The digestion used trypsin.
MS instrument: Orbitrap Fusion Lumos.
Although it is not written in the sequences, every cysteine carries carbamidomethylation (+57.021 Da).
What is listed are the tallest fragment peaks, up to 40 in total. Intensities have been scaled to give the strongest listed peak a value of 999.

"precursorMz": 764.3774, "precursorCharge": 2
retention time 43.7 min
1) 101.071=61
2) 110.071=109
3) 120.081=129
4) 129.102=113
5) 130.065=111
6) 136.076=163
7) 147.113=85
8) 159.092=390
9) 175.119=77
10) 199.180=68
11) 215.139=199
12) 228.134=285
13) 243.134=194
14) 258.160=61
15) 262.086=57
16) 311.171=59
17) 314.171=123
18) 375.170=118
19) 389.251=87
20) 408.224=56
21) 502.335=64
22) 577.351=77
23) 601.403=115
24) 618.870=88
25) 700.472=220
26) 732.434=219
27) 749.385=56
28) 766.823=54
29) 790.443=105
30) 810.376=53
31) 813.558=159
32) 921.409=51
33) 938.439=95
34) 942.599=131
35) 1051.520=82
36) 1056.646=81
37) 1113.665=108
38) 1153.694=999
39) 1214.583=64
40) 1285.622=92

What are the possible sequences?
IEAYLQDTWNFK
Chance of being right: 99%
Could also be: none

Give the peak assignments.
147.113: y1
408.224: y3
810.376: y6
938.439: y7
1051.520: y8
1214.583: y9
1285.622: y10
243.134: b2
314.171: b3
129.102: y1-H2O
921.409: y7-NH3
215.139: a2
101.071: Q immonium
120.081: F immonium
136.076: Y immonium
159.092: W immonium
Apparently also in the isolation window: LNM(ox)PNEIVVITLR (2+), giving y1 175.119, b2 228.134, b3 375.170, y3 389.251, y4 502.335, y5 601.403, y6 700.472, y7 813.558, y8 942.599, y9 1056.646, y10 1153.694